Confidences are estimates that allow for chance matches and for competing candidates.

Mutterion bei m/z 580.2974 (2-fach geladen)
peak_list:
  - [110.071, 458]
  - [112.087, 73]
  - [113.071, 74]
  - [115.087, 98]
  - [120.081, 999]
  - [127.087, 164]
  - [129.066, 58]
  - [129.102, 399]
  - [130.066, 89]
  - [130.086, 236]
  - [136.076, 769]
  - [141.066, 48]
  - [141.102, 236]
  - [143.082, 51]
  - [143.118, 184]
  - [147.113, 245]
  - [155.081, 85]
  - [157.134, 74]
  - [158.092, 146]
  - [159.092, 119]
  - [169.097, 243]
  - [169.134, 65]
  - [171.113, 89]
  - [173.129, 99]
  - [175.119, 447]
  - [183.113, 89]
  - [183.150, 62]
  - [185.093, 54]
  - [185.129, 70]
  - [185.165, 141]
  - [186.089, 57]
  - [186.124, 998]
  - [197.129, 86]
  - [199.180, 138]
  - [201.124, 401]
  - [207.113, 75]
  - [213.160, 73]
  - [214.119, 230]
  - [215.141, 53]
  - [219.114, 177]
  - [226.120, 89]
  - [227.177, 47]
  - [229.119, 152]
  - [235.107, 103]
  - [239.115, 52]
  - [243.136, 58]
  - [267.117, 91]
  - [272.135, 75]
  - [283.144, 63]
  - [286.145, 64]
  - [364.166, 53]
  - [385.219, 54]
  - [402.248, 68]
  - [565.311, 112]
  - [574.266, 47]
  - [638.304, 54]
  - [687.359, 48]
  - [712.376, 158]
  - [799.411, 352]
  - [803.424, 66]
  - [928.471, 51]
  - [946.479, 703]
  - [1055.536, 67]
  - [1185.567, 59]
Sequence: NVFSFYLNR
Confidence: 99%
Could also be: none found
Molecular formula: C55H78N14O14
Monoisotopic mass: 1158.5822 Da
Precursor error: -1.7 ppm
Bonds covered: 6 of 8
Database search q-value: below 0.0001
Species: Oryctolagus cuniculus
Observed mass: 1158.580 Da
Stretches of unproven order: N1-V2, L7-N8
Interpreted peaks:
* 112.087 = immonium R-NH3
* 120.081 = immonium F
* 136.076 = immonium Y
* 158.092 = y1-NH3
* 175.119 = y1
* 186.124 = a2
* 207.113 = internal FS-CO
* 214.119 = b2
* 235.107 = internal FS
* 272.135 = y2-NH3
* 385.219 = y3-NH3
* 402.248 = y3
* 565.311 = y4
* 712.376 = y5
* 799.411 = y6
* 928.471 = y7-H2O
* 946.479 = y7

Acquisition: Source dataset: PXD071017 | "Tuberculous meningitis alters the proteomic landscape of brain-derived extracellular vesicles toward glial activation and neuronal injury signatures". Sampled organism(s): Oryctolagus cuniculus. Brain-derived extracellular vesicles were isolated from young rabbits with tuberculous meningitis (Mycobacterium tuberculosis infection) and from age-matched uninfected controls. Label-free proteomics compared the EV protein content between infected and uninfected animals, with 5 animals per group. Sample conditions: material: brain-derived extracellular vesicles. Protease for the digest: trypsin. Recorded on Orbitrap Exploris 240.